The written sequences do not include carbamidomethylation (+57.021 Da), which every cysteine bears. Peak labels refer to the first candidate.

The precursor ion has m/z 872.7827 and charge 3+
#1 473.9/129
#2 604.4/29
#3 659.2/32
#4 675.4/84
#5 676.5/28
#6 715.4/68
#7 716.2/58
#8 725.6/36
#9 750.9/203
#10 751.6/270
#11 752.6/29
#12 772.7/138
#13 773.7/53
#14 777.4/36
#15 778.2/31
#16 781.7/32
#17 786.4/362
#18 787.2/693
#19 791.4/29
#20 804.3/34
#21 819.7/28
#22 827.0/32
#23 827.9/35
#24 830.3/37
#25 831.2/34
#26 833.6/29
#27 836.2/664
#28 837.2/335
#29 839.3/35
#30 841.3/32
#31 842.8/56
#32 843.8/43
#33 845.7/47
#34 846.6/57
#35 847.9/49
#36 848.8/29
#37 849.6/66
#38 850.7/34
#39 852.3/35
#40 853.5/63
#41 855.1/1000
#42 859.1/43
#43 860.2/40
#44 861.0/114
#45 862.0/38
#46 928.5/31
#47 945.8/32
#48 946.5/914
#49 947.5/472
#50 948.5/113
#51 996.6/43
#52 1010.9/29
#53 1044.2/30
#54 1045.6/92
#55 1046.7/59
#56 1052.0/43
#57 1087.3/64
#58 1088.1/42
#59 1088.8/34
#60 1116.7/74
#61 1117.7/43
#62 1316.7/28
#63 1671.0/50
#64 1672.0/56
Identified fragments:
m/z 604.4: y5
m/z 849.6: y8 +SSA
m/z 946.5: y9 +P
m/z 473.9: y9 2+
m/z 1316.7: b12
m/z 1671.0: b16
m/z 836.2: b16 2+
m/z 675.4: y6 or b6
m/z 750.9: y15 2+ or b14 2+
m/z 786.4: y16 2+ or b15 2+
m/z 1045.6: y10 or b9
m/z 850.7: y8 iso1
m/z 947.5: y9 iso1
m/z 1672.0: b16 iso1
First choice: LDSFLVEQIAAELAAVPSSAQDVSR
Estimated confidence: 90%
Modifications: none; Elemental formula: C114H186N30O40; Calculated mass: 2615.3443 Da; Mass error: -6.9 ppm; Cleavages seen: 4 of 24; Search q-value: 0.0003; Residues whose order the peaks leave open: L1-E12, L13-V16, S18-A20, Q21-R25

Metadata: The sample derives from Chlamydomonas reinhardtii. The sample was digested using trypsin. Expect fragment mass errors of up to 0.5 m/z.